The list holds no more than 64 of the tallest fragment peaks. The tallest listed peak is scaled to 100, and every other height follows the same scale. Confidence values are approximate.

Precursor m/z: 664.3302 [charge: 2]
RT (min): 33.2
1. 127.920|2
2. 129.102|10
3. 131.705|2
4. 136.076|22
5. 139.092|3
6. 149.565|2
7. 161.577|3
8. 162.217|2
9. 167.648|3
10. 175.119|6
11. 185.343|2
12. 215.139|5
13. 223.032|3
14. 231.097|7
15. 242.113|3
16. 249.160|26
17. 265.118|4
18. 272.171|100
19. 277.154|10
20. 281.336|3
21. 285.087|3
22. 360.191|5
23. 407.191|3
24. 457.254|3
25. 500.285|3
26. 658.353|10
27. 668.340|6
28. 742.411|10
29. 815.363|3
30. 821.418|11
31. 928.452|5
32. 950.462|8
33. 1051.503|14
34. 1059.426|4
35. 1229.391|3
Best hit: IYTEYGTIDPR
Reliability: 99%
Modifications: none
Precursor error: +0.2 ppm
Explained intensity: 74%
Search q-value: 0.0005
Peak assignments:
ion	m/z
y1	175.119
y2	272.171
y4	500.285
y6	658.353
y7	821.418
y8	950.462
y9	1051.503
b2	277.154
b3-18	360.191
a2	249.160
int(TI)	215.139
int(TE)	231.097
int(YT)	265.118
immonium Y	136.076

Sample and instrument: Proteins were digested with trypsin. Data were collected on Orbitrap Fusion.